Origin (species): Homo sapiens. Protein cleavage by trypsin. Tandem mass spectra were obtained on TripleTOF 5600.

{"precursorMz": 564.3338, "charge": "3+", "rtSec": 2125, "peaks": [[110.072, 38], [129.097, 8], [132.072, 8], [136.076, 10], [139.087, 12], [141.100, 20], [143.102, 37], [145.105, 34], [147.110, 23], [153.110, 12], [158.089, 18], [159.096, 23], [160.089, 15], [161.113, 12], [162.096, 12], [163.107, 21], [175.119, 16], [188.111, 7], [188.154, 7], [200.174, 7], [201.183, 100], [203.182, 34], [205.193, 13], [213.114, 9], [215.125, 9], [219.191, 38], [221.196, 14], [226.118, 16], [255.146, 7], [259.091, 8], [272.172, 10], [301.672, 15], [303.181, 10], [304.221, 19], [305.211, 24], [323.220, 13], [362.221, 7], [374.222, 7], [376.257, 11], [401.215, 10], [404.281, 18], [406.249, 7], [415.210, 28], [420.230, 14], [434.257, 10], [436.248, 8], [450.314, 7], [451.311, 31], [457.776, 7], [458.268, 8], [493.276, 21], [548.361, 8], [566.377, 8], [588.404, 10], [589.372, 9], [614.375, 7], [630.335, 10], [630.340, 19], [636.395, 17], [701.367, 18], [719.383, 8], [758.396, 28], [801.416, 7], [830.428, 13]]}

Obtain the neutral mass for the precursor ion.
Take the m/z, subtract 1.00728, multiply what remains by 3, and you get 1689.980 Da.

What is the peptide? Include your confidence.
[+304.2054]-MGHAGAIIAGGK[+304.2054]
P(correct): 0.99

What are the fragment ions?
451.311	y1
636.395	y4
436.248	b1
493.276	b2
630.335	b3
701.367	b4
758.396	b5
110.072	imm H
305.211	tag ion

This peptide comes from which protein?
Succinate--CoA ligase [ADP/GDP-forming] subunit alpha, mitochondrial (SUCLG1, P53597), residues 297 to 308.

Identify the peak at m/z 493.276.
The peak at m/z 493.276 belongs to b2, i.e. the first 2 residues (MG), charge 1+.

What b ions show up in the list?
b1, b2, b3, b4 and b5.